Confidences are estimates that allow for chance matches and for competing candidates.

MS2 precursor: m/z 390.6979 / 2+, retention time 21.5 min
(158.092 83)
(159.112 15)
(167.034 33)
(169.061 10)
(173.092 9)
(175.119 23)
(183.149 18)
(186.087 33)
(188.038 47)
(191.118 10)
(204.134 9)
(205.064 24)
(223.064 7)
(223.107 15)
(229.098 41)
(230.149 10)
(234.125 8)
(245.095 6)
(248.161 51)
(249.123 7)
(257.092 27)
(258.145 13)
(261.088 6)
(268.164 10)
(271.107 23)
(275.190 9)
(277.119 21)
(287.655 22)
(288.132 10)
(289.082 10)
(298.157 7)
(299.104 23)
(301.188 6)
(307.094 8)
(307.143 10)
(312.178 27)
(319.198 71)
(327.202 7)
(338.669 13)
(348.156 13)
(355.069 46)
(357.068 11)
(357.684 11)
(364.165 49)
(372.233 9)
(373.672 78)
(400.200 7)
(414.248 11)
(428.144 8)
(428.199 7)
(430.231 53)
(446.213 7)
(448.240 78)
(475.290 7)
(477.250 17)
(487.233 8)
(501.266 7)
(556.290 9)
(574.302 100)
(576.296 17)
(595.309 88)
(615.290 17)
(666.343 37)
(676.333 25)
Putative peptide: NAFEATK (confidence 99%)
Error: -0.2 ppm; Share of listed intensity explained: 36%; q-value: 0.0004; Protein's organism: Aquifex aeolicus
Labelled peaks:
* 595.309 = y5
* 158.092 = a2
* 448.240 = y4
* 319.198 = y3
* 430.231 = y4-H2O
* 248.161 = y2
* 666.343 = y6
* 186.087 = b2
* 348.156 = AFE internal
* 169.061 = b2-NH3
* 230.149 = y2-H2O
* 298.157 = y5++
* 301.188 = y3-H2O

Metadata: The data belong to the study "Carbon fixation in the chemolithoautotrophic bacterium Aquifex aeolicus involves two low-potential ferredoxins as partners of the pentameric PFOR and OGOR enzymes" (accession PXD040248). Sample origin: Aquifex aeolicus. Recorded for this sample: strain: VF5; material: cells; medium: SME mineral medium with thiosulfate under H2/CO2; time: late exponential phase; extract: total protein extract (5% SDS), S-Trap digestion. Digestion protease: trypsin. Precursors were fragmented using HCD; instrument: Q Exactive.